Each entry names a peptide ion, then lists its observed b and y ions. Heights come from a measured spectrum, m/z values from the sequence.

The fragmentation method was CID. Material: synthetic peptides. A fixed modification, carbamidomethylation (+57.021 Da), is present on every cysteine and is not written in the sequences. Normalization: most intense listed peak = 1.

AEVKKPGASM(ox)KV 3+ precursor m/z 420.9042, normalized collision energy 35
201.087 <0.32> [b(2)]
214.629 <0.01> [b(4)^2]
246.181 <0.01> [y(2)]
276.147 <0.01> [y(5)^2]
278.676 <0.01> [b(5)^2]
300.155 <0.04> [b(3)]
304.657 <0.01> [y(6)^2]
327.203 <0.01> [b(6)^2]
353.184 <0.10> [y(7)^2]
391.232 <0.19> [b(8)^2]
428.250 <0.01> [b(4)]
434.748 <0.01> [b(9)^2]
480.249 <0.03> [y(4)]
481.279 <0.43> [y(9)^2]
508.266 <0.04> [b(10)^2]
530.813 <1.00> [y(10)^2]
551.286 <0.01> [y(5)]
556.345 <0.04> [b(5)]
572.313 <0.52> [b(11)^2]
595.334 <0.03> [y(11)^2]
608.307 <0.02> [y(6)]
653.398 <0.01> [b(6)]
705.360 <0.13> [y(7)]
710.420 <0.01> [b(7)]
781.457 <0.01> [b(8)]
833.455 <0.04> [y(8)]
961.550 <0.01> [y(9)]
1015.524 <0.01> [b(10)]

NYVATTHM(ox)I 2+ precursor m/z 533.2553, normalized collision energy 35
278.114 <0.49> [b(2)]
279.137 <0.09> [y(2)]
345.168 <0.01> [y(6)^2]
377.182 <0.75> [b(3)]
394.190 <0.01> [b(7)^2]
394.702 <0.01> [y(7)^2]
416.196 <0.09> [y(3)]
448.219 <0.16> [b(4)]
467.708 <0.12> [b(8)^2]
476.234 <0.07> [y(8)^2]
517.244 <0.14> [y(4)]
549.267 <0.04> [b(5)]
618.292 <0.33> [y(5)]
650.314 <0.02> [b(6)]
689.329 <1.00> [y(6)]
787.373 <0.06> [b(7)]
788.397 <0.95> [y(7)]
934.409 <0.03> [b(8)]
951.460 <0.01> [y(8)]

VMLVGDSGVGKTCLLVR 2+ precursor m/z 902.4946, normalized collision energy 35
274.187 <0.02> [y(2)]
344.200 <0.19> [b(3)]
387.271 <0.05> [y(3)]
443.269 <0.04> [b(4)]
500.290 <0.09> [b(5)]
500.355 <0.09> [y(4)]
522.281 <0.02> [b(11)^2]
523.313 <0.02> [y(9)^2]
551.824 <0.02> [y(10)^2]
595.340 <0.33> [y(11)^2]
615.317 <0.11> [b(6)]
652.820 <0.07> [b(13)^2]
652.853 <0.07> [y(12)^2]
660.386 <0.18> [y(5)]
681.364 <0.32> [y(13)^2]
702.349 <0.05> [b(7)]
709.363 <0.05> [b(14)^2]
730.898 <0.73> [y(14)^2]
759.371 <0.15> [b(8)]
761.434 <0.57> [y(6)]
787.440 <0.81> [y(15)^2]
815.439 <0.07> [b(16)^2]
852.960 <0.18> [y(16)^2]
858.439 <0.24> [b(9)]
889.529 <0.18> [y(7)]
915.460 <0.03> [b(10)]
946.550 <1.00> [y(8)]
1043.555 <0.07> [b(11)]
1045.619 <0.19> [y(9)]
1102.640 <0.41> [y(10)]
1144.603 <0.09> [b(12)]
1189.672 <0.88> [y(11)]
1304.634 <0.22> [b(13)]
1304.699 <0.22> [y(12)]
1361.721 <0.90> [y(13)]
1417.718 <0.05> [b(14)]
1460.789 <0.17> [y(14)]
1530.802 <0.05> [b(15)]
1573.873 <0.05> [y(15)]
1629.870 <0.17> [b(16)]
1704.914 <0.01> [y(16)]

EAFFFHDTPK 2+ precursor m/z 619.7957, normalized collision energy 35
201.087 <0.07> [b(2)]
244.166 <0.16> [y(2)]
345.213 <0.27> [y(3)]
348.155 <0.14> [b(3)]
372.687 <0.03> [y(6)^2]
390.179 <0.01> [b(6)^2]
446.222 <0.19> [y(7)^2]
447.693 <0.01> [b(7)^2]
460.240 <0.21> [y(4)]
495.224 <0.07> [b(4)]
519.756 <1.00> [y(8)^2]
546.743 <0.03> [b(9)^2]
555.274 <0.30> [y(9)^2]
597.299 <0.67> [y(5)]
642.292 <0.05> [b(5)]
744.367 <0.80> [y(6)]
779.351 <0.16> [b(6)]
891.436 <0.65> [y(7)]
894.378 <0.32> [b(7)]
995.426 <0.19> [b(8)]
1038.504 <0.23> [y(8)]
1092.479 <0.04> [b(9)]
1109.542 <0.01> [y(9)]

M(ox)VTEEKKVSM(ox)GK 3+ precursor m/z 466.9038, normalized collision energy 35
147.113 <0.01> [y(1)]
176.088 <0.01> [y(3)^2]
204.134 <0.01> [y(2)]
247.111 <0.06> [b(2)]
269.139 <0.02> [y(5)^2]
333.186 <0.07> [y(6)^2]
348.159 <0.03> [b(3)]
351.170 <0.03> [y(3)]
397.234 <0.27> [y(7)^2]
431.721 <0.10> [b(7)^2]
438.202 <0.10> [y(4)]
477.201 <0.01> [b(4)]
526.276 <0.07> [y(9)^2]
537.270 <0.14> [y(5)]
576.800 <1.00> [y(10)^2]
598.289 <0.04> [b(10)^2]
606.244 <0.07> [b(5)]
626.334 <0.24> [y(11)^2]
626.799 <0.24> [b(11)^2]
665.365 <0.05> [y(6)]
734.339 <0.02> [b(6)]
793.460 <0.01> [y(7)]
862.434 <0.01> [b(7)]
922.503 <0.01> [y(8)]
961.502 <0.01> [b(8)]